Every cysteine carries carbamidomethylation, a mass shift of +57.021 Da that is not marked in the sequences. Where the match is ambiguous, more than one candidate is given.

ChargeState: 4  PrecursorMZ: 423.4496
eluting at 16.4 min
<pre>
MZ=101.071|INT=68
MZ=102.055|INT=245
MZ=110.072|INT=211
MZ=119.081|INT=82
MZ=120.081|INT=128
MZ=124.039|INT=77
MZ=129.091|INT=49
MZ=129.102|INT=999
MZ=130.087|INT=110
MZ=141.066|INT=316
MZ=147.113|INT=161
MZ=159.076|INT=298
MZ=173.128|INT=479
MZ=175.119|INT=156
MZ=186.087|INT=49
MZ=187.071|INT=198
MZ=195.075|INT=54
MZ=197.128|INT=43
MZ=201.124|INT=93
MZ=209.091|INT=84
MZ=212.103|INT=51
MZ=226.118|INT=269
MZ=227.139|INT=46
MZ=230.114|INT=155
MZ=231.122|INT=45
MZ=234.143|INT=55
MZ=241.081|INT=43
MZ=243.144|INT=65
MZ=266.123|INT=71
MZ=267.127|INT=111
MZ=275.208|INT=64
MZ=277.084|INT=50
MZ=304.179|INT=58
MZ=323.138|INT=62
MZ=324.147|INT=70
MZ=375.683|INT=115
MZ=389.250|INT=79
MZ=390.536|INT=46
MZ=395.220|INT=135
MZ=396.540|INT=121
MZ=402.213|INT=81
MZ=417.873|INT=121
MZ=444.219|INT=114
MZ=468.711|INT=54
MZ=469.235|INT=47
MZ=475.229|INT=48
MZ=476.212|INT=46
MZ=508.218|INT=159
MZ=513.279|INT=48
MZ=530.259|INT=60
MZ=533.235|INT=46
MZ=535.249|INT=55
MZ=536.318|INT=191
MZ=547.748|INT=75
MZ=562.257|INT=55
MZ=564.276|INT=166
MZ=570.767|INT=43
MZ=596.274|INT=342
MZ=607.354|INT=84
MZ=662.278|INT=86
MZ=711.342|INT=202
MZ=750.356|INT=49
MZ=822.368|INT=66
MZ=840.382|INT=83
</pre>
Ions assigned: 175.119 is y1, 508.218 is y4, 750.356 is y6, 375.683 is y6++, 468.711 is y8++, 547.748 is y10++, 596.274 is y11++, 187.071 is b2, 444.219 is y4-CH4SO, 564.276 is y11-CH4SO++, 159.076 is a2, 230.114 is a3, 102.055 is E immonium
Top hit: GEANKPSAADNKAM(+15.99)DR [probable, 90%]
Modified residues: oxidation on M14
Elemental formula: C66H111N23O27S
Share of listed intensity explained: 27%
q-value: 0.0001
Protein match: Microtubule-associated protein 6 (Map6, Q7TSJ2)
Location: 471-486
Measured neutral mass: 1689.769 Da
Residues the ladder does not order: G1-E2, A3-K5, S7-A8, A9-D10, N11-K12, A13-D15

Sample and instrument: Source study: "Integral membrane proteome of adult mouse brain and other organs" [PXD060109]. The sample under study is from Mus musculus. Conditions of this sample: genotype: wild type; material: forebrain; extract: integral membrane fraction (carbonate-extracted); time: adult. Digestion enzyme: trypsin.